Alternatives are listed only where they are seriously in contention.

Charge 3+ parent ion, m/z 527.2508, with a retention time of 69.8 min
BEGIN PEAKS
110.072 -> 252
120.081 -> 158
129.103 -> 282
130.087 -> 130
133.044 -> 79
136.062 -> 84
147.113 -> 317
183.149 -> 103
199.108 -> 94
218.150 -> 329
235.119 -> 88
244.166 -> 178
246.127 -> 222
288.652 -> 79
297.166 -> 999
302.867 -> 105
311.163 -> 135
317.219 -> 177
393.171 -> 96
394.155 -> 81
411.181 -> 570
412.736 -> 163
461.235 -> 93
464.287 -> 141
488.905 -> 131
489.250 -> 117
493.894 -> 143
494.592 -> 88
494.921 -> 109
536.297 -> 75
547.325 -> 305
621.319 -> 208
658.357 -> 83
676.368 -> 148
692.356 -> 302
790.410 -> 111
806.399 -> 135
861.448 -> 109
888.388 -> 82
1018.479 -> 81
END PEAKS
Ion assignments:
  411.181 b3
  218.150 y2
  147.113 y1
  547.325 y5-H3PO4
  692.356 b6
  129.103 y1-H2O
  110.072 imm(H)
  246.127 a2
  621.319 b5
  317.219 y3
  120.081 imm(F)
  676.368 y6-H3PO4
  464.287 y4
  806.399 b7
  311.163 b5++
  130.087 y1-NH3
  790.410 y7-H3PO4
  861.448 y8-H3PO4
  393.171 b3-H2O
  494.592 parent-H3PO4+++
  235.119 int(HP)
  888.388 y7
  1018.479 b9-H3PO4
  133.044 a1
  536.297 y10-H3PO4++
Putative peptide: C[+57.0215]LHPLANET[+79.9663]FVAK (prob. 99%)
PTMs: carbamidomethylation on C1 and phosphorylation on T9
Elemental formula: C67H107N18O22PS
Error: +2.5 ppm
Matched intensity: 64%
Residues the ladder does not order: C1-H3, P4-L5, E8-T9

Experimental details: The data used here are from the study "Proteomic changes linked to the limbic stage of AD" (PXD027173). Organism of origin: Homo sapiens. Experimental condition: material: brain tissue, entorhinal cortex; clinical group: Alzheimer's disease (Braak stage III-IV); extract: Fe(III)-IMAC phosphopeptide enrichment. Digestion: trypsin. Fragment spectra were generated by HCD and measured on Q Exactive HF.